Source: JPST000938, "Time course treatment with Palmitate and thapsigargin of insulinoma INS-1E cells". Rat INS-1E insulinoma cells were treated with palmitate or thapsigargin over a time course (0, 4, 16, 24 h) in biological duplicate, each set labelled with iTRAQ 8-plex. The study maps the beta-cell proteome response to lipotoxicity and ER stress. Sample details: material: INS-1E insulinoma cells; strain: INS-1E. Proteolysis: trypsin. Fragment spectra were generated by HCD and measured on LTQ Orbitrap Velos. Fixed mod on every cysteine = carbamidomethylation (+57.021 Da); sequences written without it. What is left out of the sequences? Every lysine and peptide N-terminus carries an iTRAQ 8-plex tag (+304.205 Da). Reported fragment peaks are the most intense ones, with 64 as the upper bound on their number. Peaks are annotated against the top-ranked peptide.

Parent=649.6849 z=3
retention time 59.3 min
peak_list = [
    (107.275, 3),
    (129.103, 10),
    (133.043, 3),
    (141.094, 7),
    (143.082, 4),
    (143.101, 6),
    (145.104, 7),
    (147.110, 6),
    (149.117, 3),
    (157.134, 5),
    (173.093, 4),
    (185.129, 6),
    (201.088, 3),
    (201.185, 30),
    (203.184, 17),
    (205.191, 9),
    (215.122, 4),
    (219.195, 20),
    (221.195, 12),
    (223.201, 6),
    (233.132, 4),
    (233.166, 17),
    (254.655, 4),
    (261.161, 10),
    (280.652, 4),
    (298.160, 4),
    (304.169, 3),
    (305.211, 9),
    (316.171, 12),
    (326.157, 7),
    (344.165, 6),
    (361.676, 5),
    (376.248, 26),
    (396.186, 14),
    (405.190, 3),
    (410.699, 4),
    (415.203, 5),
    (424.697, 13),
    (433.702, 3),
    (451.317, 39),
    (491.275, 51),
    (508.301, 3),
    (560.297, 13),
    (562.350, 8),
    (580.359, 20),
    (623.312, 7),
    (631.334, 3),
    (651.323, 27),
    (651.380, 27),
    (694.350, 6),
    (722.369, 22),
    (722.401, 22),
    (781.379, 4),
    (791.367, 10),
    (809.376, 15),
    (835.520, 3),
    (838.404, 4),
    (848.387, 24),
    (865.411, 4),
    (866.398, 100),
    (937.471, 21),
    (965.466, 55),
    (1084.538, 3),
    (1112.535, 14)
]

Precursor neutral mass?
M = (m/z − 1.00728) × 3 = 1946.033 Da.

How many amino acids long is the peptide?
A total of 13 residues.

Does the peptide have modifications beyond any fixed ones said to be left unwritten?
No modifications to list.

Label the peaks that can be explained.
* 866.398 = b6
* 965.466 = b7
* 491.275 = b2
* 451.317 = y1
* 376.248 = b1
* 848.387 = b6-H2O
* 937.471 = a7
* 580.359 = y2
* 233.166 = FL-CO internal
* 809.376 = b5
* 1112.535 = b8
* 261.161 = FL internal
* 791.367 = b5-H2O
* 305.211 = whole tag
* 562.350 = y2-H2O
* 623.312 = a3
* 185.129 = LA internal
* 157.134 = LA-CO internal
* 143.082 = AA internal
* 838.404 = a6
* 781.379 = a5
* 173.093 = AE-CO internal
* 835.520 = y5
* 133.043 = immonium C(cam)
* 304.169 = GVF internal
* 201.088 = AE internal
* 1084.538 = a8

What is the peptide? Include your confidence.
ADCASGVFLAAEK
Assignment confidence: 99%
Alternatives: nothing close

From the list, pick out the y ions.
y1, y2 and y5.